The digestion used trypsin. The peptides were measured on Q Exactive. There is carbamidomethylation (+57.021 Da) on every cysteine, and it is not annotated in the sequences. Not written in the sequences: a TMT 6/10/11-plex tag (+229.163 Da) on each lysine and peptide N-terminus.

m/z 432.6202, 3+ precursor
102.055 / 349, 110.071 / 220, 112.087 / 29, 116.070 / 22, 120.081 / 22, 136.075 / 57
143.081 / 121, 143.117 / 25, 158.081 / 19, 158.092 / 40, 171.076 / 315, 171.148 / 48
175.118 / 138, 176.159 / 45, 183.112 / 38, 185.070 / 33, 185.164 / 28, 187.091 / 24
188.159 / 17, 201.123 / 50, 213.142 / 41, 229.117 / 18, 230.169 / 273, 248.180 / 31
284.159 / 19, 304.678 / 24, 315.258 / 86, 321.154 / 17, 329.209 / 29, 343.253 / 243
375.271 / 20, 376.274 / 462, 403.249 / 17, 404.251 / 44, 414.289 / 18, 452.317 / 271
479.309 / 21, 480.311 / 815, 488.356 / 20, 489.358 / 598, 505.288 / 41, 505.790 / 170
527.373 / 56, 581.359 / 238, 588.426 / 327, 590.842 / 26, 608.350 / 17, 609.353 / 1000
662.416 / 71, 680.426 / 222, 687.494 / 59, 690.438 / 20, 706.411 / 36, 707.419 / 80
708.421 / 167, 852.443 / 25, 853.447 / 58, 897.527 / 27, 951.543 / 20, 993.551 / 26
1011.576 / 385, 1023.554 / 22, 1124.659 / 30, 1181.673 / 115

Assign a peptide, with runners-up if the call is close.
IHEVVLK (99%)

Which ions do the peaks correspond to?
376.274 (y1), 489.358 (y2), 588.426 (y3), 687.494 (y4), 343.253 (b1), 480.311 (b2), 609.353 (b3), 708.421 (b4), 404.251 (b5(2+)), 315.258 (a1), 452.317 (a2), 581.359 (a3), 680.426 (a4), 201.123 (internal-EV-28), 229.117 (internal-EV), 102.055 (immonium E), 110.071 (immonium H), 230.169 (cleaved tag)

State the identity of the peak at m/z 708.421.
Ion b4 is the peak at m/z 708.421: the first 4 residues (IHEV), charge 1+.

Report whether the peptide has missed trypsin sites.
No missed cleavages.

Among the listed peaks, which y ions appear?
y1, y2, y3 and y4.

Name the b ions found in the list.
b1, b2, b3, b4 and b5.